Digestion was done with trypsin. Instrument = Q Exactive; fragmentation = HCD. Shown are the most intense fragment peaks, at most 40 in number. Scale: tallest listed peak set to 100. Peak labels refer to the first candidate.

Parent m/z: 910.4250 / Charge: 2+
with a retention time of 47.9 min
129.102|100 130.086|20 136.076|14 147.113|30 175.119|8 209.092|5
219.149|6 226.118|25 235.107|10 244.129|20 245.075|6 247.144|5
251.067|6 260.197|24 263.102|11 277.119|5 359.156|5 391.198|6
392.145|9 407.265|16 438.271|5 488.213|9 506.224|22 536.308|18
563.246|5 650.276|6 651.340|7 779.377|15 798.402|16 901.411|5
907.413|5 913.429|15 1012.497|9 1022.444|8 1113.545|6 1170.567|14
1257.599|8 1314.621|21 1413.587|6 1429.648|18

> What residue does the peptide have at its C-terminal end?
Lysine, i.e. K.

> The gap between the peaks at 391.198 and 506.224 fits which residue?
Gap: 115.026 | Match: aspartate (D) | Residue mass: 115.027

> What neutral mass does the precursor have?
In daltons, 1818.835, from (m/z − 1.00728) × 2.

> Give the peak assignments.
| m/z | ion |
|---|---|
| 147.113 | y_1+ |
| 260.197 | y_2+ |
| 407.265 | y_3+ |
| 536.308 | y_4+ |
| 651.340 | y_5+ |
| 798.402 | y_6+ |
| 913.429 | y_7+ |
| 1012.497 | y_8+ |
| 1113.545 | y_9+ |
| 1170.567 | y_10+ |
| 1257.599 | y_11+ |
| 1314.621 | y_12+ |
| 1429.648 | y_13+ |
| 779.377 | y_14++ |
| 263.102 | b_2+ |
| 391.198 | b_3+ |
| 506.224 | b_4+ |
| 563.246 | b_5+ |
| 650.276 | b_6+ |
| 907.413 | b_9+ |
| 1022.444 | b_10+ |
| 1413.587 | b_13+ |
| 129.102 | y_1-H2O+ |
| 130.086 | y_1-NH3+ |
| 488.213 | b_4-H2O+ |
| 235.107 | a_2+ |
| 901.411 | precursor-H2O++ |
| 244.129 | internal-DK |
| 245.075 | internal-DE |
| 277.119 | internal-EF |
| 359.156 | internal-DKD |
| 392.145 | internal-FDE |

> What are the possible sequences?
- FDKDGSGTVDFDEFIK: 0.99

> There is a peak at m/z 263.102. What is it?
m/z 263.102 represents b_2+, namely the first 2 residues (FD), charge 1+.

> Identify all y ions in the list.
y1, y2, y3, y4, y5, y6, y7, y8, y9, y10, y11, y12, y13 and y14.